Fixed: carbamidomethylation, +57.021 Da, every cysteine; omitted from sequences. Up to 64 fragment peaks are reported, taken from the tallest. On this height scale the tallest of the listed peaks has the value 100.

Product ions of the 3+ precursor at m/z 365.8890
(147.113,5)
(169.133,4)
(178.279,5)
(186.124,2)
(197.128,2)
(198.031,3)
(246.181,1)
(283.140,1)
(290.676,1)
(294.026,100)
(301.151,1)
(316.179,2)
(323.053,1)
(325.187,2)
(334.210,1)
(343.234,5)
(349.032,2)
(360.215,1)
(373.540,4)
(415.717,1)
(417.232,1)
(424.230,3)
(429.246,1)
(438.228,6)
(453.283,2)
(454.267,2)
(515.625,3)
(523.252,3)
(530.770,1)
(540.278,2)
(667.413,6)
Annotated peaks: y1+ 147.113, y2+ 246.181, y3+ 343.234, y6+ 667.413, y6++ 334.210, b3+ 301.151, b4+ 429.246, y4-H2O+ 453.283, y4-NH3+ 454.267, b3-H2O+ 283.140, b8-NH3++ 417.232, precursor-NH3+++ 360.215
Likeliest peptide: KDGKPVQPVK
Assignment confidence: 99%
Mods: none
Molecular formula: C49H86N14O14
Theoretical neutral mass: 1094.6448 Da
Precursor mass error: +0.3 ppm
Matched intensity: 17%
Protein: Zinc finger matrin-type protein 2 (ZMAT2, Q96NC0)
Species: Homo sapiens
Observed mass: 1094.645 Da
Residues the ladder does not order: K1-G3, P5-Q7

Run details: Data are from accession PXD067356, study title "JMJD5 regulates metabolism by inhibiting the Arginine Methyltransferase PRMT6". Species listed for the study: Homo sapiens and Mus musculus. The study asks how the dioxygenase JMJD5 acts on its targets and identifies arginine hydroxylation of ISY1, which then inhibits PRMT6. These runs analyse ISY1 in the presence of wild-type or catalytically dead JMJD5, in triplicate, presumably to detect the JMJD5-dependent hydroxylation. Sample details: genotype: JMJD5 catalytically dead mutant. Protease: trypsin. Instrument: Orbitrap Fusion Lumos (fragmentation by HCD).